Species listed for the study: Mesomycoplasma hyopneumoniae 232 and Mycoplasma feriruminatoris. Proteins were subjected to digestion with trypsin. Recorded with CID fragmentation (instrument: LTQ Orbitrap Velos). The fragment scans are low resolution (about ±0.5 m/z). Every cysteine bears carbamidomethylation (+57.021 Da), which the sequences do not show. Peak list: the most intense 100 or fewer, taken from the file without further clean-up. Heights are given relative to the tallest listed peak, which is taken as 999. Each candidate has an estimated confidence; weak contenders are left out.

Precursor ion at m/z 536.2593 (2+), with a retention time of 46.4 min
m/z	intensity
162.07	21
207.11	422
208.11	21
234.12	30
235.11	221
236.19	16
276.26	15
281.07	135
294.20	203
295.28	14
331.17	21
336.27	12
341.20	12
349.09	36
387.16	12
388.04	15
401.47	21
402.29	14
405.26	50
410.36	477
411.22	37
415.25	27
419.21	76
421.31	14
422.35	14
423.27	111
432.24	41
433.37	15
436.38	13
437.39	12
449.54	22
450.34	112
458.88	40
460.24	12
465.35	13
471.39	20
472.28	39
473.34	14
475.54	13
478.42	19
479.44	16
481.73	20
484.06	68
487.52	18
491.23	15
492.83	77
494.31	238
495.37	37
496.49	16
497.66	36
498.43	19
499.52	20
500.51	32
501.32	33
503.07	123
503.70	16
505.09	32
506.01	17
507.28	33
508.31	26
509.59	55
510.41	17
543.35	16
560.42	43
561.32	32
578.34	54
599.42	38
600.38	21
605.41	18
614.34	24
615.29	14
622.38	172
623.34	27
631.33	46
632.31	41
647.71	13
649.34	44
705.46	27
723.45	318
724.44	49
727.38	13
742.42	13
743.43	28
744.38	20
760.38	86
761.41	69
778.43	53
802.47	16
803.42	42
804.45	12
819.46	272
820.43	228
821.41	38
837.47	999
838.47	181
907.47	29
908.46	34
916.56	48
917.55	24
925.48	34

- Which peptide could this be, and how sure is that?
  SFNTQAEFK (prob. 99%)

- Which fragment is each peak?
  837.47 y7; 410.36 y7-H2O 2+; 207.11 a2; 723.45 y6; 819.46 y7-H2O; 494.31 y4; 235.11 b2; 294.20 y2; 838.47 y7 isotope; 622.38 y5; 450.34 b4; 423.27 y3; 760.38 b7-H2O; 492.83 y8 2+; 578.34 b5; 778.43 b7; 405.26 y3-H2O; 724.44 y6 isotope; 631.33 b6-H2O; 649.34 b6; 432.24 b4-H2O; 495.37 y4 isotope; 908.46 b8-NH3; 925.48 b8; 907.47 b8-H2O; 705.46 y6-H2O; 623.34 y5 isotope; 331.17 b3-H2O; 433.37 b4-H2O isotope

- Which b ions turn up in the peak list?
  b2, b4, b5, b6, b7 and b8.

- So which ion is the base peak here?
  m/z 837.47 is assigned as y7, that is, the last 7 residues (NTQAEFK), charge 1+.

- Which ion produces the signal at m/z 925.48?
  The signal at m/z 925.48 is annotated b8: the first 8 residues (SFNTQAEF), charge 1+.